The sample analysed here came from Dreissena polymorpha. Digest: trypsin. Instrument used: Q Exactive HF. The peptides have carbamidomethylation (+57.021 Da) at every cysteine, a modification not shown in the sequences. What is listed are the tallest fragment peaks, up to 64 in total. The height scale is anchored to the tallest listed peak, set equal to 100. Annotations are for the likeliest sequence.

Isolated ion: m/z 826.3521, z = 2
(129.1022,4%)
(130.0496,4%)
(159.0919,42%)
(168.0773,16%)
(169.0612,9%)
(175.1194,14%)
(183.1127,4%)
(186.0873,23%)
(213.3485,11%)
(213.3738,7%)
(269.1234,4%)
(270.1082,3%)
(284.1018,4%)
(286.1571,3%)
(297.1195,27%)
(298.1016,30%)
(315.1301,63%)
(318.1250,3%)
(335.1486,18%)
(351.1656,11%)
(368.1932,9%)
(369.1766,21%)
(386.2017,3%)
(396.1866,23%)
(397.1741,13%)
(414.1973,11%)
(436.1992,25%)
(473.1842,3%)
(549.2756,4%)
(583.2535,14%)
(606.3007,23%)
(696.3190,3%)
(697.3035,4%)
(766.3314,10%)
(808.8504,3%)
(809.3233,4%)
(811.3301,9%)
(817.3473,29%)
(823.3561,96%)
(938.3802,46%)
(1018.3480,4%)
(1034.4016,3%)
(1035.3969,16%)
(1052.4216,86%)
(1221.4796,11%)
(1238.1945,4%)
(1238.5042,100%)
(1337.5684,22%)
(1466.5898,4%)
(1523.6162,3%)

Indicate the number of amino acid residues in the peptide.
14 residues.

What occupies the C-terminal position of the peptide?
The residue is arginine (R).

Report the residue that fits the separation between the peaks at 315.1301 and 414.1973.
The two peaks differ by 99.0672; this matches valine (V), residue mass 99.0684.

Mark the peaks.
y1 +R 175.12, y2 +C 335.15, y3 +T 436.20, y4 +L 549.28, y5 +G 606.30, y6 +C 766.33, y7 +G 823.36, y8 +D 938.38, y9 +N 1052.42, y10 +W 1238.50, y11 +V 1337.57, y12 +E 1466.59, y13 +G 1523.62, b2 +QG 186.09, b3 +E 315.13, b4 +V 414.20, y2-NH3 318.13, y9-H2O 1034.40, y9-NH3 1035.40, y10-NH3 1221.48, b2-H2O 168.08, b2-NH3 169.06, b3-H2O 297.12, b3-NH3 298.10, b4-H2O 396.19, b4-NH3 397.17, b5-NH3 583.25, b6-H2O 696.32, b6-NH3 697.30, b7-H2O 811.33, a4 386.20, precursor-H2O^2 817.35, imm. W 159.09

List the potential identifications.
QGEVWNDGCGLTCR (confident, 99%)

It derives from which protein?
Uncharacterized protein (DPMN_176532, A0A9D4E9N2), residues 1558 to 1571.

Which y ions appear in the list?
y1, y2, y3, y4, y5, y6, y7, y8, y9, y10, y11, y12 and y13.

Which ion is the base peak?
The identity of the m/z 1238.5042 peak is y10: the last 10 residues (WNDGCGLTCR), charge 1+.

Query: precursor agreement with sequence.
theoretical_mz=826.3512; error=+1.1 ppm.